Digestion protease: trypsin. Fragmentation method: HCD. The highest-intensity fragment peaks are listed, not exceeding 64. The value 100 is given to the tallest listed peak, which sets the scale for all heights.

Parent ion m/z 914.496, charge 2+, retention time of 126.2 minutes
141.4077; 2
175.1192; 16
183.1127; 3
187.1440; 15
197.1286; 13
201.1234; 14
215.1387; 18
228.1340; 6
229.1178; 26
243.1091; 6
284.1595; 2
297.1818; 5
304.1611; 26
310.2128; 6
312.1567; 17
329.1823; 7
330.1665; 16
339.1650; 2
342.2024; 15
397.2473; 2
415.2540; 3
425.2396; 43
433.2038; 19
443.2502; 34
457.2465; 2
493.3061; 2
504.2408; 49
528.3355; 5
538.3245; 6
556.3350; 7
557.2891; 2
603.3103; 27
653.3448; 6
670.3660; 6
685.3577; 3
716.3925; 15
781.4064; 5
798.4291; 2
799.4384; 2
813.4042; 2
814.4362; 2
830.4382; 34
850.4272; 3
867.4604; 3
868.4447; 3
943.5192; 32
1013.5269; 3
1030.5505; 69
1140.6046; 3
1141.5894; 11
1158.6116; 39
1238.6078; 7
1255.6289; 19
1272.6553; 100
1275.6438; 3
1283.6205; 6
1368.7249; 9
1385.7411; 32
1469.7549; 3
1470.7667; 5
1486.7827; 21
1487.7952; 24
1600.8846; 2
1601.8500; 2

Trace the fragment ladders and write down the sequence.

Charge 2+ and m/z 914.496 put the neutral mass of the precursor at 1826.977 Da.

We read the y series from the C-terminus, starting from water plus a proton (19.018):
y1 175.1192: +156.1014 = R
y2 304.1611: +129.0419 = E
y3 433.2038: +129.0427 = E
y4 504.2408: +71.0370 = A
y5 603.3103: +99.0695 = V
y6 716.3925: +113.0822 = L/I
y7 830.4382: +114.0457 = N
y8 943.5192: +113.0810 = L/I
y9 1030.5505: +87.0313 = S
y10 1158.6116: +128.0611 = Q
y11 1272.6553: +114.0437 = N
y12 1385.7411: +113.0858 = L/I
y13 1486.7827: +101.0416 = T
The last y ion falls 341.20 short of MH+, which corresponds to a gap that this step does not resolve

From a start of one proton (1.007), the b ions read from the N-terminal end:
b2 229.1178: +228.1105 = a gap that fits D + L/I, or E + V, or M + P (order open)
b3 342.2024: +113.0846 = L/I
b4 443.2502: +101.0478 = T
b5 556.3350: +113.0848 = L/I
b7 798.4291: +242.0941 = a gap that fits N + Q (order open)

Together the steps give [228.1105]LTLNQSLNLVAEER, with each open stretch written as its mass. L stands for leucine or isoleucine, which have the same mass.

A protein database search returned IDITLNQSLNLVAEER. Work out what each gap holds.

228.1105 = ID (calculated 228.111)
The whole peptide comes to 1826.974 Da, against 1826.977 measured.

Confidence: 99%
Ion assignments: [(1272.66, "y11+"), (1030.55, "y9+"), (504.24, "y4+"), (425.24, "b4-H2O+"), (1158.61, "y10+"), (443.25, "b4+"), (830.44, "y7+"), (943.52, "y8+"), (1385.74, "y12+"), (603.31, "y5+"), (304.16, "y2+"), (229.12, "b2+"), (1487.80, "y13+ isotope"), (1486.78, "y13+"), (1255.63, "y11-NH3+"), (433.20, "y3+"), (215.14, "internal IT"), (312.16, "internal DIT-H2O"), (175.12, "y1+"), (330.17, "internal DIT"), (342.20, "b3+"), (187.14, "internal IT-CO"), (716.39, "y6+"), (201.12, "a2+"), (197.13, "internal IT-H2O"), (1141.59, "y10-NH3+"), (329.18, "internal TLN"), (556.34, "b5+"), (243.11, "internal NQ"), (653.34, "b6-NH3+"), (538.32, "b5-H2O+"), (228.13, "internal LN"), (528.34, "a5+"), (781.41, "b7-NH3+"), (1140.60, "y10-H2O+"), (1013.53, "y9-NH3+"), (1469.75, "y13-NH3+"), (415.25, "a4+"), (868.44, "b8-NH3+"), (867.46, "b8-H2O+"), (798.43, "b7+"), (813.40, "y7-NH3+")]